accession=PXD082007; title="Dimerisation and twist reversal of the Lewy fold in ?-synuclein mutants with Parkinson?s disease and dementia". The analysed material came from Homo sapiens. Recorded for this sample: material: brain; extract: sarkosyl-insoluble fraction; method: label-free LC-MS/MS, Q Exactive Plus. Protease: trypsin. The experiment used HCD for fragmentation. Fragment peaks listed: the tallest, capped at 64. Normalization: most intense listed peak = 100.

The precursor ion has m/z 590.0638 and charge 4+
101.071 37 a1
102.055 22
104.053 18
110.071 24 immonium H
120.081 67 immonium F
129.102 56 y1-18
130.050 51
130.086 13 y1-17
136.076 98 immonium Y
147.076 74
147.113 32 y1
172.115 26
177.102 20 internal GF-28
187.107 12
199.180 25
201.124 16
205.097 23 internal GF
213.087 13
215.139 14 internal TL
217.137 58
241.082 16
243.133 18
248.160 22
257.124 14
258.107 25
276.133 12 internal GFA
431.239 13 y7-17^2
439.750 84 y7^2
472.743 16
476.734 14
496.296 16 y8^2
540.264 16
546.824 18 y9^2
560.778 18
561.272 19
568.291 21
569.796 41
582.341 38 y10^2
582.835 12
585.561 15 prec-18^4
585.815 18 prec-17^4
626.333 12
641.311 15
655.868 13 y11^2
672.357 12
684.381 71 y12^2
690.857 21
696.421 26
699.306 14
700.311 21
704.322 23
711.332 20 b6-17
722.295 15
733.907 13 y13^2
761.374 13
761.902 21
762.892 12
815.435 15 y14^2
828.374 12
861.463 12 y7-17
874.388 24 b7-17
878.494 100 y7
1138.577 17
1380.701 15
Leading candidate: QDIDKQYVGFATLPNQVHRK
Est. probability: 90%
Modified residues: none | Calculated mass: 2356.2288 Da | Mass error: -1.1 ppm | Bonds covered: 9 of 19 | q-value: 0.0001 | Organism: Homo sapiens | Residues whose order the peaks leave open: Q1-Q6, P14-R19